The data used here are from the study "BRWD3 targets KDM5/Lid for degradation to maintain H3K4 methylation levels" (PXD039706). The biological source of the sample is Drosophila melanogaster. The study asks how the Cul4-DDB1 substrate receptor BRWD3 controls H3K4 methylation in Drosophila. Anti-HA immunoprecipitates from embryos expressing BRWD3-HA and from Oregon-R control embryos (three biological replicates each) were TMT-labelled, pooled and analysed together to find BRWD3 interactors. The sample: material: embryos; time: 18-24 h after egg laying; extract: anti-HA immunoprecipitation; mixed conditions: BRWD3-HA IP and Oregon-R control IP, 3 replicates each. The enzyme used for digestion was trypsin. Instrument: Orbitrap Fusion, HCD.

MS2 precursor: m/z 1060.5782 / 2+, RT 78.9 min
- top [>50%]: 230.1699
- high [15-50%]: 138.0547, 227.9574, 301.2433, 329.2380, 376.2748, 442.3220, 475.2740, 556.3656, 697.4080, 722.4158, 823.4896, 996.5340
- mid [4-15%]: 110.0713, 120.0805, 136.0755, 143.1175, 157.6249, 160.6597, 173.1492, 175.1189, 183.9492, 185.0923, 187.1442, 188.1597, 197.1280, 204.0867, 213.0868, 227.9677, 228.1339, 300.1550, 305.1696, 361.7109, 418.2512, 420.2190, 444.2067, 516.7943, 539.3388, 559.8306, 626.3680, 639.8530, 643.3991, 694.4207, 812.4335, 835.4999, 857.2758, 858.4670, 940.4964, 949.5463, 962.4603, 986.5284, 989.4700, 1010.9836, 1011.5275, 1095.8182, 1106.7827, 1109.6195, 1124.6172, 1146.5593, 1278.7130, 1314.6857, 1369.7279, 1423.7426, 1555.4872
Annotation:
376.27  y1 +K(+229.16)
539.34  y2 +Y
626.37  y3 +S
697.41  y4 +A
812.43  y5 +D
940.50  y6 +Q
1011.53  y7 +A
1124.62  y8 +I
1314.69  y9 +W(+3.99)
329.24  b1 +(+229.16)-V
442.32  b2 +L
556.37  b3 +N
643.40  b4 +S
996.53  b6 +YW(+3.99)
1109.62  b7 +I
1423.74  b10 +AQD
301.24  a1
136.08  immonium Y
230.17  whole tag
Putative IDs:
- (+229.16)-VLNSYW(+3.99)IAQDASYK(+229.16) - 90%
Modified residues: a TMT 6/10/11-plex tag on the N-terminus, oxidation to kynurenine on W6 and a TMT 6/10/11-plex tag on K14; Molecular formula: C92[13C]8H152N20[15N]2O28; Theoretical neutral mass: 2119.1356 Da; Explained intensity: 46%; Bond coverage: 13 of 13; Taxon: Drosophila melanogaster; Precursor neutral mass: 2119.142 Da; Order taken from the database: none